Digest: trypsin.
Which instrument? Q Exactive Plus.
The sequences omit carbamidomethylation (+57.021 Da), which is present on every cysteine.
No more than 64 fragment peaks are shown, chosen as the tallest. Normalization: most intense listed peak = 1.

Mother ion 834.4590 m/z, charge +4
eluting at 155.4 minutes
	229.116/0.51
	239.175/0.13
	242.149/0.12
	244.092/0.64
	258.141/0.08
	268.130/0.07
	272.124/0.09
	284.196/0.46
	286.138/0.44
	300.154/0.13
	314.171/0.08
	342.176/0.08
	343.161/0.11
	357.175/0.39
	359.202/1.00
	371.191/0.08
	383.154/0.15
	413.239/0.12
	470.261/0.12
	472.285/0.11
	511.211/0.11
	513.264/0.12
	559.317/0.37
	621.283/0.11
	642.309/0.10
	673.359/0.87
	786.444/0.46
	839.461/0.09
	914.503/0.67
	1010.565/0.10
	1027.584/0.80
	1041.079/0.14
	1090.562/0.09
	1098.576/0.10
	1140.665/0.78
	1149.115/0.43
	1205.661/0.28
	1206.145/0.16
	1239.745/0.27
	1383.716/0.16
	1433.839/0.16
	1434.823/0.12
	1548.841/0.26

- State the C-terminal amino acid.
  It is arginine (R).

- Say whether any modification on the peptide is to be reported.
  No, none.

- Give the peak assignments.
  y3 +PSR: 359.202
y4 +I: 472.285
y5 +S: 559.317
y6 +N: 673.359
y7 +L: 786.444
y8 +Q: 914.503
y9 +L: 1027.584
y10 +I: 1140.665
y11 +V: 1239.745
y13 +GH: 1433.839
y14 +D: 1548.841
y18²⁺: 1041.079
y19²⁺ +D: 1098.576
y20²⁺ +T: 1149.115
y21²⁺ +L: 1205.661
y24²⁺ +DQL: 1383.716
b3 +ALV: 284.196
b4 +E: 413.239
b5 +G: 470.261
y3-NH3: 342.176
y9-NH3: 1010.565
int. VE: 229.116
int. QL: 242.149
int. DQ: 244.092
int. VEG-H2O: 268.130
int. GVD: 272.124
int. VEG: 286.138
int. VDQ: 343.161
int. DQL: 357.175

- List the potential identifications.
  ALVEGVDQLLTDYQIKDGHVILQLNSIPSR [very strong, 99%]